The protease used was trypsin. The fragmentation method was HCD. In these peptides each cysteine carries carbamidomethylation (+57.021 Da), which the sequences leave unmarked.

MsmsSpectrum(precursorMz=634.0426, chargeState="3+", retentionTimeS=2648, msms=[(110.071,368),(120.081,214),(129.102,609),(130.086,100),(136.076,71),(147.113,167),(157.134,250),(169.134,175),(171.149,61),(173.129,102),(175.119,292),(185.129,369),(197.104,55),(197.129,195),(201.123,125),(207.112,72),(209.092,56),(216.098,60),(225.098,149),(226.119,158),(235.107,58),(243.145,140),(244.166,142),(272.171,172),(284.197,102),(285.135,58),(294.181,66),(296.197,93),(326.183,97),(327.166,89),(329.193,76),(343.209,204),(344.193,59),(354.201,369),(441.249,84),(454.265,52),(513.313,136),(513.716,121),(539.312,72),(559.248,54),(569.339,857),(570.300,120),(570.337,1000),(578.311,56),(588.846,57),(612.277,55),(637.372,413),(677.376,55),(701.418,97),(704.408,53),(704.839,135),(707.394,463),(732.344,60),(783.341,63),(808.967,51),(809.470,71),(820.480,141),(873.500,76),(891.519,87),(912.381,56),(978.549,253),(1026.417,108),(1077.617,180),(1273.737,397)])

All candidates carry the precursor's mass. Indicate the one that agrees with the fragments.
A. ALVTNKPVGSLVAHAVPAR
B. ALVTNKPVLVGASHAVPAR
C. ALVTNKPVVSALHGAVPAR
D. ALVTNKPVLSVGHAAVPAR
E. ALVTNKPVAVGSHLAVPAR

ALVTNKPVVSALHGAVPAR, choice C. Matching the b and y ions to the spectrum gives 13 for A, 12 for B, 18 for C, 12 for D and 14 for E.

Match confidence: near certain
Peak assignments: 110.071: immonium H; 157.134: a2; 169.134: PV-CO internal; 173.129: VT-CO internal; 175.119: y1; 185.129: b2; 197.129: PV internal; 201.123: VT internal; 216.098: TN internal; 243.145: NK internal; 284.197: b3; 296.197: PVV internal; 326.183: y3-NH3; 343.209: y3; 344.193: TNK internal; 354.201: y7++; 441.249: TNKP internal; 454.265: PVVSA internal; 513.313: y5; 539.312: y11++; 570.337: y6; 588.846: y12++; 637.372: y13++; 701.418: y14++; 707.394: y7; 808.967: y16++; 809.470: y16++ isotope; 820.480: y8; 891.519: y9; 978.549: y10; 1077.617: y11; 1273.737: y13